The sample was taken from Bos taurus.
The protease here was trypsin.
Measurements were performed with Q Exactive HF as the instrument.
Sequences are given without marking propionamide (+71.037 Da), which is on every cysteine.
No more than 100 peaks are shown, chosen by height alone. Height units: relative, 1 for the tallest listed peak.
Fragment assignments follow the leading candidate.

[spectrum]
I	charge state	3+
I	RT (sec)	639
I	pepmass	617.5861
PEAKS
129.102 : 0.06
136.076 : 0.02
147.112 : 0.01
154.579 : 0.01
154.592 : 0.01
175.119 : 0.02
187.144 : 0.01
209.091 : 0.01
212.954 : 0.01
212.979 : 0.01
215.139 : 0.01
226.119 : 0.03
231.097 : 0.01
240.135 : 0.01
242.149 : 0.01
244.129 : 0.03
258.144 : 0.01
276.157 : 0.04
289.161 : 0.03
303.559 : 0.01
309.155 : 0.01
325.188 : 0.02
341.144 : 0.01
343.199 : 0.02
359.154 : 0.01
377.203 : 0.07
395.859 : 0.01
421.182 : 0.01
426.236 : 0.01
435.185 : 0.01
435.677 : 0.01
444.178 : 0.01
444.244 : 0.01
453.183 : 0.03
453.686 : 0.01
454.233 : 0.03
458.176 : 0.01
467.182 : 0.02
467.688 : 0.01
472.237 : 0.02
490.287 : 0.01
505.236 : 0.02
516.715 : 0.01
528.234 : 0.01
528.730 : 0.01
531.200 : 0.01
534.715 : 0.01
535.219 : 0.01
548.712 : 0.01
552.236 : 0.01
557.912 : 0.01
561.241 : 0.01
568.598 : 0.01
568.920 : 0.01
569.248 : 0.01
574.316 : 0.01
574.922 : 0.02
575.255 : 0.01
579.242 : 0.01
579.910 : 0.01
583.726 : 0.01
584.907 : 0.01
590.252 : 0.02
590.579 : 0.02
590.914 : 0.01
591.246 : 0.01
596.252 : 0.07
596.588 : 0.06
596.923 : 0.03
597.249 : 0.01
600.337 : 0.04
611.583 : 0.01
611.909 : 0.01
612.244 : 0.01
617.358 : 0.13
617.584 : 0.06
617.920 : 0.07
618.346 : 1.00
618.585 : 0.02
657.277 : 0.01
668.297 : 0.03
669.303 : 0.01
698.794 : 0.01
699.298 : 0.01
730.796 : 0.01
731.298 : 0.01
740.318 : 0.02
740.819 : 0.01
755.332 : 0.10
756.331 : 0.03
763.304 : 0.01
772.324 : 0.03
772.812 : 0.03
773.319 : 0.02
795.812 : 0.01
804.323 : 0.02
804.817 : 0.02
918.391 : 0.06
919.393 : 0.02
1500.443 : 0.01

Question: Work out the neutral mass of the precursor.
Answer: The expression (m/z − 1.00728) × 3 evaluates to 1849.736 Da.

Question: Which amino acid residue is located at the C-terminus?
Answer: R, that is, arginine.

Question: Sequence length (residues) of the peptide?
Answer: The peptide has 15 residues.

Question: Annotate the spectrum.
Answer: 175.119: y1 +R, 289.161: y2 +N, 505.236: y4 +SE, 668.297: y5 +Y, 755.332: y6 +S, 918.391: y7 +Y, 528.234: y8²⁺ +H, 657.277: y11²⁺ +NGS, 730.796: y12²⁺ +M[+15.9949], 579.242: y14³⁺ +KM[+15.9949], 244.129: b2 +DK, 467.182: b8²⁺, 548.712: b9²⁺ +Y, 698.794: y12-CH4SO²⁺, 226.119: b2-H2O, 458.176: b8-H2O²⁺, 596.252: parent-CH4SO³⁺, 611.583: parent-H2O³⁺, 611.909: parent-NH3³⁺, 617.584: parent³⁺, 136.076: immonium Y, 596.588: parent-CH4SO³⁺ 13C, 596.923: parent-CH4SO³⁺ 13C2, 612.244: parent-NH3³⁺ 13C, 617.920: parent³⁺ 13C, 669.303: y5 13C, 699.298: y12-CH4SO²⁺ 13C, 731.298: y12²⁺ 13C, 756.331: y6 13C, 919.393: y7 13C

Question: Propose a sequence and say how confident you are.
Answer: DKM[+15.9949]M[+15.9949]NGSHYSYSENR
ID confidence: 99%